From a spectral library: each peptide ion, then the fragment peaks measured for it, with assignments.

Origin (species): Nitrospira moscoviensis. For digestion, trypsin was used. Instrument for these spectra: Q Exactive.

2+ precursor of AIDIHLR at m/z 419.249
62.689 47
70.066 291
71.086 435
72.081 317
72.521 211
72.526 126
72.529 97
83.365 51
84.045 83
84.081 170
85.102 223
86.097 999 imm. L/I
88.039 95 imm. D
101.071 123
106.636 49
110.071 127 imm. H
112.087 72 imm. R-NH3
115.050 51
120.080 346
123.080 92
129.102 110
136.075 533
145.060 82
147.113 73
149.023 394
153.586 54
157.097 67
157.133 727 a2+
158.092 62 y1-NH3+
173.055 187
173.853 55
175.118 445 y1+
185.128 84 b2+
191.117 110
193.098 58
201.123 223
203.939 61
213.134 64
215.646 60
230.076 80
255.144 60
288.202 101 y2+
301.050 58
316.128 70
362.984 56
366.175 110 int(DIH)
387.271 60
412.210 56
425.262 145 y3+
444.291 284
501.242 90
538.342 99 y4+
570.487 59
653.371 253 y5+
836.253 90
Reliability: very high

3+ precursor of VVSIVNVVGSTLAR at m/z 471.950
98.024 123
101.071 32
107.049 21
110.071 23
115.050 78
115.086 24
120.081 20
129.102 35 int(VG-CO)
130.065 438
132.076 104
136.075 274
147.044 78
157.097 28 int(VG)
158.092 45 y1-NH3+
159.090 74
169.097 27 int(VS-H2O)
170.059 427
171.148 441 a2+
173.128 182 int(SI-CO)
175.118 231 y1+
181.097 26
186.123 81 int(VN-CO)
187.107 22 int(VS)
193.097 24
199.143 200 b2+
201.122 155 int(SI)
207.112 31
210.087 20
213.159 20 int(IV)
214.118 217 int(VN)
228.096 66 int(GST-H2O)
229.128 56 y2-NH3+
246.107 27 int(GST)
246.155 63 y2+
255.145 28
255.170 25
256.107 22
268.164 128 b3-H2O+
270.155 28
272.171 116
273.133 73
282.181 73 int(VSI-H2O)
283.142 24
286.175 94 b3+
292.127 58
300.191 73 int(VSI)
301.128 40
304.129 27
313.186 141 int(VNV)
322.138 20
327.202 29 int(IVN)
341.182 26
342.213 28 y3-NH3+
353.253 28
359.190 32 int(GSTL)
359.239 57 y3+
363.790 21
367.233 44
371.263 40 a4+
381.248 122 b4-H2O+
381.798 34
382.206 24
395.226 22
396.224 53
399.258 101 b4+
412.254 23 int(VNVV)
414.234 55 int(SIVN)
426.796 27
460.289 69 y4+
468.279 25
470.329 22 a5+
480.315 30 b5-H2O+
481.273 29
495.291 92
496.282 49
498.328 65 b5+
513.302 92
540.275 23
547.317 103 y5+
549.332 29
560.314 22
567.348 27
568.319 26
569.313 26
586.335 108
587.317 47 y6-NH3+
594.359 74 b6-H2O+
595.349 54
604.339 999 y6+
612.368 99 b6+
657.379 61
685.392 33 y7-H2O+
686.385 23 y7-NH3+
703.406 299 y7+
711.438 39 b7+
788.420 78
802.472 38 y8+
916.504 83
1015.571 21
1079.525 26
Reliability: very high